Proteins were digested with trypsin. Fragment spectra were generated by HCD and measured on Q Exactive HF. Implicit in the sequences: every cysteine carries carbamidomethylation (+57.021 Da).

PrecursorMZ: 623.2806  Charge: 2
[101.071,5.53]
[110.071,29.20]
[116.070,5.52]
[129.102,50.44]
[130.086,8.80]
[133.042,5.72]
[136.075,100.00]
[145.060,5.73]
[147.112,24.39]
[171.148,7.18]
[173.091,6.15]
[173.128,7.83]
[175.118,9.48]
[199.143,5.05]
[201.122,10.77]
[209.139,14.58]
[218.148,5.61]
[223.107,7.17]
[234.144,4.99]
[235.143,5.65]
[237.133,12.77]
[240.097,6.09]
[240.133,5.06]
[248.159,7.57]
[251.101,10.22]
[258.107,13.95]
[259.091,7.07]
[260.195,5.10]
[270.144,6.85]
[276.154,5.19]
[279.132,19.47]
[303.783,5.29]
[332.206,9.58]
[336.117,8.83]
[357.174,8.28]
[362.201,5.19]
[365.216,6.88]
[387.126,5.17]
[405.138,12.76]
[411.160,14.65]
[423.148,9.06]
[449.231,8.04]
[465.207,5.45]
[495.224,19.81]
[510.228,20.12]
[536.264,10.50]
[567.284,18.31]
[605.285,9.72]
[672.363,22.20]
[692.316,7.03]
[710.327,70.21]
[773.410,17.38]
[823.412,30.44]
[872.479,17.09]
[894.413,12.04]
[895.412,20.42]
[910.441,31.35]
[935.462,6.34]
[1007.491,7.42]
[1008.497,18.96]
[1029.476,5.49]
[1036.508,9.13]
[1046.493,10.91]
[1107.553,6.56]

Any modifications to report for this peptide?
None.

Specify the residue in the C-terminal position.
Lysine, i.e. K.

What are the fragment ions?
147.112 → y1 +K
248.159 → y2 +T
362.201 → y3 +N
449.231 → y4 +S
536.264 → y5 +S
710.327 → y7 +SS
823.412 → y8 +L
910.441 → y9 +S
336.117 → b3 +GDY
423.148 → b4 +S
129.102 → y1-H2O
130.086 → y1-NH3
605.285 → y6-H2O
692.316 → y7-H2O
405.138 → b4-H2O
145.060 → a2
136.075 → imm(Y)

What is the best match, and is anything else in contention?
GDYSLSSSSNTK (prob. 99%)

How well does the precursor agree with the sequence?
With a calculated m/z of 623.2833, the error comes to -4.4 ppm.

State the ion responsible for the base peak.
That peak, m/z 136.075, is imm(Y): the immonium ion of tyrosine.

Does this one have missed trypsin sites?
No missed sites.

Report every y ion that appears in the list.
y1, y2, y3, y4, y5, y7, y8 and y9.